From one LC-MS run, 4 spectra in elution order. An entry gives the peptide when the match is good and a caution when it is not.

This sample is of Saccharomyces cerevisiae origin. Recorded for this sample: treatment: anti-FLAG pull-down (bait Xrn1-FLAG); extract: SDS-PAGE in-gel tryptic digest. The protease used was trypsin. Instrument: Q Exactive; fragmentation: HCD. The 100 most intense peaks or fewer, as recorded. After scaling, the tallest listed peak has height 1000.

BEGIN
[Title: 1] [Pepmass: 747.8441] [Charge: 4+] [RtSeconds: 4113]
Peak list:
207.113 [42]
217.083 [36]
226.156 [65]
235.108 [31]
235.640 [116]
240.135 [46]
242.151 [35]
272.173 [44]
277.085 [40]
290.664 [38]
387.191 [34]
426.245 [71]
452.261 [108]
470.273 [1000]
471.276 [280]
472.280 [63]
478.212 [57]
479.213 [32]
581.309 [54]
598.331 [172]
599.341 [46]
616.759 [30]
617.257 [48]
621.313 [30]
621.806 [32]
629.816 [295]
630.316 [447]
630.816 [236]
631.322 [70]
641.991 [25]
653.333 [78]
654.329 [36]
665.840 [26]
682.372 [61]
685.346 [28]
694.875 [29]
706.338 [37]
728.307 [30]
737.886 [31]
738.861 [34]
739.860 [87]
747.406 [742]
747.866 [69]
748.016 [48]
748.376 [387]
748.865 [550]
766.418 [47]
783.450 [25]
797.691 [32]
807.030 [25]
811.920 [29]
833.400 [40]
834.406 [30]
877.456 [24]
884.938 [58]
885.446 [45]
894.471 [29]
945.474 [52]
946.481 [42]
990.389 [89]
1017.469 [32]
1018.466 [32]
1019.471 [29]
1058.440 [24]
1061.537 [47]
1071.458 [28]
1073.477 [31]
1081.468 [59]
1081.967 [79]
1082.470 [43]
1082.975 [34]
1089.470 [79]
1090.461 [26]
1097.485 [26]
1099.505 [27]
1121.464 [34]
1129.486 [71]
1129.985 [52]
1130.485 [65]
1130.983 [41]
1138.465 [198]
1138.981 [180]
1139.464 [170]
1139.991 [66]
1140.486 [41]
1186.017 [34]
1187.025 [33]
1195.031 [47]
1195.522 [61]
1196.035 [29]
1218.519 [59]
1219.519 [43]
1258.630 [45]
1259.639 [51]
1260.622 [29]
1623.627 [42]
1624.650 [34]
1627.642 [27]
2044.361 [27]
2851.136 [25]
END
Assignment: EKETEEEDVEM[+15.9949]EEPKPSENLQPTPR isolated at M+2
Estimated probability: 0.90
PTMs: oxidation on M11
Explained peaks: y4 470.273; y4 iso1 471.276; b19^2+ 1138.465; y5 598.331; y4^2+ 235.640; y4-H2O 452.261; b8 990.389; b18^2+ iso1 1081.967; b9 1089.470; b19-H2O^2+ 1129.486; int PK 226.156; b19-H2O^2+ iso2 1130.485; y4 iso2 472.280; y12^2+ 682.372; b18^2+ 1081.468; b10 1218.519; y15^2+ 884.938; y5-NH3 581.309; b19-H2O^2+ iso1 1129.985; b20^2+ 1195.031; b2-H2O 240.135; y15^2+ iso1 885.446; y2 272.173; b18^2+ iso2 1082.470; b10 iso1 1219.519; b13 1623.627; b19-H2O^2+ iso3 1130.983; int EM[+15.9949] 277.085; y5-H2O^2+ 290.664; int SE 217.083; int LQ 242.151; b20-H2O^2+ 1186.017; b3 387.191; b18^2+ iso3 1082.975; y13-H2O^2+ 737.886; b6-H2O 728.307; b9-H2O 1071.458

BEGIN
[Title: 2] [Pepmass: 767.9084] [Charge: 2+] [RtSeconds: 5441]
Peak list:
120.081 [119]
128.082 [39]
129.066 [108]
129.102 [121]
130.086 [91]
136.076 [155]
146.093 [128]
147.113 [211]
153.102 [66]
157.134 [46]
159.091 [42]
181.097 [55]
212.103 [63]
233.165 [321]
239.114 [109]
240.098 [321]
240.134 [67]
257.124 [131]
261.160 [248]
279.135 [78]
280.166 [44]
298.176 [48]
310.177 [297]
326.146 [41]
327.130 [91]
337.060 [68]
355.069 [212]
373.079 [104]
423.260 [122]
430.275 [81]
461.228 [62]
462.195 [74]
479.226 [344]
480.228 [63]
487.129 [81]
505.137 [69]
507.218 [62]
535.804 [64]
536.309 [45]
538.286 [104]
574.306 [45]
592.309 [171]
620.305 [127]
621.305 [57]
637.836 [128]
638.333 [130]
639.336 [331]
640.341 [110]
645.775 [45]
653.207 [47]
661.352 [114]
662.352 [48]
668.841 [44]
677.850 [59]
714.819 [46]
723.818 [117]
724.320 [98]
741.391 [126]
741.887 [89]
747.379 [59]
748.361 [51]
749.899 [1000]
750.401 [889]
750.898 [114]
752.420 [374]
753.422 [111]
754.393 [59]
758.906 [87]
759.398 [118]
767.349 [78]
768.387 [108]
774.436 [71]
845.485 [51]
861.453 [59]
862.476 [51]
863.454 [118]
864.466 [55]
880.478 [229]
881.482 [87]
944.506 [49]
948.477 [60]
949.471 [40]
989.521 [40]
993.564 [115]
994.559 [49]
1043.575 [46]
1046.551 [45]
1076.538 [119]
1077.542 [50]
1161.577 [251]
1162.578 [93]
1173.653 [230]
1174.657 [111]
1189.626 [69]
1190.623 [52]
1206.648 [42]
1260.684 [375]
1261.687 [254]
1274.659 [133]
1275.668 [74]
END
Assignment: FILN[+0.9840]GGSAISIDAQK
Estimated probability: 0.99
PTMs: deamidation on N4 | Precursor mass error: -1.1 ppm
Explained peaks: a2 233.165; y12 1161.577; b2 261.160; y1 147.113; y13 1274.659; y13^2+ iso1 638.333; y13^2+ 637.836; y1-H2O 129.102; Imm-F 120.081; precursor-NH3^2+ 759.398; y6 661.352; y12 iso1 1162.578; y1-NH3 130.086; precursor-H2O^2+ 758.906; y13 iso1 1275.668; y7 774.436; b12 1189.626; b12 iso1 1190.623; y6 iso1 662.352; y11 1046.551; y10 989.521

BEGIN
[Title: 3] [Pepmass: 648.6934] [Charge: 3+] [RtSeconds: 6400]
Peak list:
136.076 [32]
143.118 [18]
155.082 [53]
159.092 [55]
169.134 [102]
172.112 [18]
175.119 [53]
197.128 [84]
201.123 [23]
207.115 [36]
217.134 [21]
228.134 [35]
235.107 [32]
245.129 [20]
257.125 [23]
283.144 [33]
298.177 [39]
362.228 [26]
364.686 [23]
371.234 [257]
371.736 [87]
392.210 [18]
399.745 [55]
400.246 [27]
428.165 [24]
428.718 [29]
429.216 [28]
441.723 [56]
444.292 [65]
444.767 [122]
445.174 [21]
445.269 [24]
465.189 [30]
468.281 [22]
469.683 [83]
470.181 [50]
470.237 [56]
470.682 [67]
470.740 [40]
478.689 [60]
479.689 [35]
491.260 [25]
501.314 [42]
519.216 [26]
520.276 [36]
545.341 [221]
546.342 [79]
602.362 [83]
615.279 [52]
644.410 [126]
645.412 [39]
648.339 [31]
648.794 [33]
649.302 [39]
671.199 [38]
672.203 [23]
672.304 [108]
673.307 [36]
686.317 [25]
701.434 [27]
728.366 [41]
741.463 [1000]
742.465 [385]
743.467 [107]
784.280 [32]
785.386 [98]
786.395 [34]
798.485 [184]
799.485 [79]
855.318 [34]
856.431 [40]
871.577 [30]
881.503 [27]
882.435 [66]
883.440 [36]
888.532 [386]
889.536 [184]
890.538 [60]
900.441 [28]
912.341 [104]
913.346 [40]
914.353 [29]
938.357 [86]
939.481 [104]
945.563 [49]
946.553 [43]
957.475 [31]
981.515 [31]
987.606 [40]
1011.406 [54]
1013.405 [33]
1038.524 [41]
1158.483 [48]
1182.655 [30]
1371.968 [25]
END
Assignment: [+57.0215]-IGPM[+15.9949]EAIATVFPVTGLVR
Estimated probability: 0.70
Explained peaks: y7 741.463; y8 888.532; y7 iso1 742.465; y7^2+ 371.234; y5 545.341; y8 iso1 889.536; y6 644.410; y8^2+ 444.767; b6 672.304; y7 iso2 743.467; int PV-CO 169.134; b7 785.386; y7^2+ iso1 371.736; int PV 197.128; y5 iso1 546.342; y4 444.292; y8 iso2 890.538; y1 175.119; int GP 155.082; b10-H2O 1038.524; y9 987.606; b8 856.431; y6 iso1 645.412; int PVT 298.177; b6 iso1 673.307; b2 228.134; b7 iso1 786.395; b9 957.475; y7-H2O^2+ 362.228; y8^2+ iso1 445.269; int TV 201.123; int PVTGL 468.281; int FP-CO 217.134; int PM[+15.9949]EA 445.174; int FP 245.129; a1 143.118

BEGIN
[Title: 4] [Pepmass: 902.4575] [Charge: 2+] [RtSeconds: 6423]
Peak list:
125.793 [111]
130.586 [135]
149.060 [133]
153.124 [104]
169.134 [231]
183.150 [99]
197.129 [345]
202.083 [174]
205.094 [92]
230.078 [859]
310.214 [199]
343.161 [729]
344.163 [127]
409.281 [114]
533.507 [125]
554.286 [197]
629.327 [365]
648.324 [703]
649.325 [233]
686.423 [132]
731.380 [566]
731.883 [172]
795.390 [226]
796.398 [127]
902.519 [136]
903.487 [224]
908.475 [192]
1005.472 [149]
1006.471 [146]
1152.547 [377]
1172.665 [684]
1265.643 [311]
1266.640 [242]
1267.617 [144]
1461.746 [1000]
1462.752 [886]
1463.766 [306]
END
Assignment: NDIPVLEDLFPDTSTK
Estimated probability: 0.90
PTMs: none | Precursor mass error: +3.7 ppm
Explained peaks: y13 1461.746; y13 iso1 1462.752; b2 230.078; b3 343.161; y6 648.324; y13^2+ 731.380; y10 1152.547; int PV 197.129; y13 iso2 1463.766; y6 iso1 649.325; int PV-CO 169.134; y7 795.390; int IPV 310.214; int PVLED 554.286; y8 908.475; a2 202.083; y13^2+ iso1 731.883; b3 iso1 344.163; y7 iso1 796.398